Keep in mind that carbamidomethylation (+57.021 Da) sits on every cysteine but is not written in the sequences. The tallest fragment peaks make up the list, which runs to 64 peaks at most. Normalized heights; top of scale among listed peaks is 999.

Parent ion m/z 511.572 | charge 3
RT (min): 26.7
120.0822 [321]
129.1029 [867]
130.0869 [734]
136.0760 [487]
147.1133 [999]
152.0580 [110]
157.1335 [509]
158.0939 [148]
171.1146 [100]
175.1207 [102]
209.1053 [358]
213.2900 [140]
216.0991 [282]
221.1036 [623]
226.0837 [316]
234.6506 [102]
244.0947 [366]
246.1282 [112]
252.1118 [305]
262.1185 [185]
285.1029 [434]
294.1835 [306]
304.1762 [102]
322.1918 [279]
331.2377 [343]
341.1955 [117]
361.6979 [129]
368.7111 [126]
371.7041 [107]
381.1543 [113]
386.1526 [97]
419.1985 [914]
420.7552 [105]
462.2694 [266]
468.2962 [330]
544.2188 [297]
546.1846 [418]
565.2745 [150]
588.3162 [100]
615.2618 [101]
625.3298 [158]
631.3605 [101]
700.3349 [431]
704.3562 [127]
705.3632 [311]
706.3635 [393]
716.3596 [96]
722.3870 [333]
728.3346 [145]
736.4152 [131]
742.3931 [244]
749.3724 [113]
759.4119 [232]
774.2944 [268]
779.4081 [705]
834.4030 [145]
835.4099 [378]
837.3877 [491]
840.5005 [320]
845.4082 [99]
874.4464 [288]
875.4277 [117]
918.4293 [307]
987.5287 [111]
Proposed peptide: M(ox)HTCLDQYHALK
Estimated probability: 0.98
Molecular formula: C65H101N19O20S2; Intensity explained: 40%; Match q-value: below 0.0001; Protein match: Antifreeze protein (BruAb1_0651, Q57EA8); Taxon: Brucella abortus; Precursor neutral mass: 1531.694 Da; Stretches of unproven order: M1-H2, A10-L11
Annotated peaks: {"y1-H2O": 129.10, "y1-NH3": 130.09, "imm(Y)": 136.08, "y1": 147.11, "b2-CH4SO": 221.10, "y4++": 234.65, "b2": 285.10, "y3": 331.24, "y6-NH3++": 371.70, "b3": 386.15, "y4": 468.30, "int. DQYH": 544.22, "b4": 546.18, "y9-H2O++": 565.27, "y5": 631.36, "y6-NH3": 742.39, "y6": 759.41, "b6": 774.29, "y7": 874.45, "y8": 987.53}
Likely interfering peptide: ALHNEYFK [z=2] - y2 294.18, b3 322.19, y5 700.33, b6 728.33, y6 837.39

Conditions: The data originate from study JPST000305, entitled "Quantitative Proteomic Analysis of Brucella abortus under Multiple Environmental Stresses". Organism of origin: Brucella abortus. Sample conditions: strain: 104-M; material: cells. Proteolytic enzyme: trypsin. Mass spectrometer: Q Exactive.